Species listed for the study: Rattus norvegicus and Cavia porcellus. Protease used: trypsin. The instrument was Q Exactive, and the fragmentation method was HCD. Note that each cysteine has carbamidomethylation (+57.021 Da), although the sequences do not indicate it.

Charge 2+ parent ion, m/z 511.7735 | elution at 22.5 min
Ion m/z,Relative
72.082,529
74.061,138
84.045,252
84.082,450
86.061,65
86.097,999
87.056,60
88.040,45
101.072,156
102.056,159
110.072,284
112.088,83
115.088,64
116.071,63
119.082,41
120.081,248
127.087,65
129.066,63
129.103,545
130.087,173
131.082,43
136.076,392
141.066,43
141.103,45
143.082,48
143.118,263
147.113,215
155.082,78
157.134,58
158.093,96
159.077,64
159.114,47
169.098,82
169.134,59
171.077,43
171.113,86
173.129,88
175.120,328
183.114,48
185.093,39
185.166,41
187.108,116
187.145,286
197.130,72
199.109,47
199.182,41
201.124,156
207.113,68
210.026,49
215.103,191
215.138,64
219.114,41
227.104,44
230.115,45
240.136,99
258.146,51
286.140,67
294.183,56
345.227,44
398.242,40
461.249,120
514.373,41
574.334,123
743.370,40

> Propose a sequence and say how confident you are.
VDAYLAQSR
Chance of being right: 99%

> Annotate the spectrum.
mz,ion
175.120,y1
461.249,y4
574.334,y5
215.103,b2
286.140,b3
158.093,y1-NH3
743.370,b7-H2O
187.108,a2
258.146,a3
72.082,imm(V)
84.045,imm(Q-NH3)
86.097,imm(L/I)
88.040,imm(D)
101.072,imm(Q)
112.088,imm(R-NH3)
136.076,imm(Y)

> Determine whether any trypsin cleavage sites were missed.
Zero missed sites.

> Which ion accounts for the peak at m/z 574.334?
What appears at m/z 574.334 is y5, namely the last 5 residues (LAQSR), charge 1+.

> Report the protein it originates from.
Anion exchange protein (SLC4A1, H0VZP5, Cavia porcellus), residues 286 to 294.